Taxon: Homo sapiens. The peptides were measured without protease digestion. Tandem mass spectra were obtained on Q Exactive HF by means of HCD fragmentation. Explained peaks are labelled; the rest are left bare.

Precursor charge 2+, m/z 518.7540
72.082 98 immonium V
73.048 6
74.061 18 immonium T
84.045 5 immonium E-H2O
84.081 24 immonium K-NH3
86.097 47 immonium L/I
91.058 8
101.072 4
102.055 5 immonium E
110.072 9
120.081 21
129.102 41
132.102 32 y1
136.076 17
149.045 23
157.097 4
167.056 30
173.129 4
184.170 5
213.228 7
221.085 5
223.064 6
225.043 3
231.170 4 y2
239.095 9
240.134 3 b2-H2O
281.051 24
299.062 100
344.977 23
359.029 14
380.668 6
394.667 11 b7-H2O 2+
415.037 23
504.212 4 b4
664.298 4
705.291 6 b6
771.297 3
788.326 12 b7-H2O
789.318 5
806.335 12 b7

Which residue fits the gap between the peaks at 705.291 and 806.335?
A difference of 101.044 is observed; it matches threonine (T), residue mass 101.048.

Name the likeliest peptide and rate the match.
{"KEMDSNTVI": 0.99}

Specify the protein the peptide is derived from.
Fanconi anemia group C protein (FANCC, Q00597), residues 53 to 61.

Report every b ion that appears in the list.
b4, b6 and b7.

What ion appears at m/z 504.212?
At m/z 504.212: b4, corresponding to the first 4 residues (KEMD), charge 1+.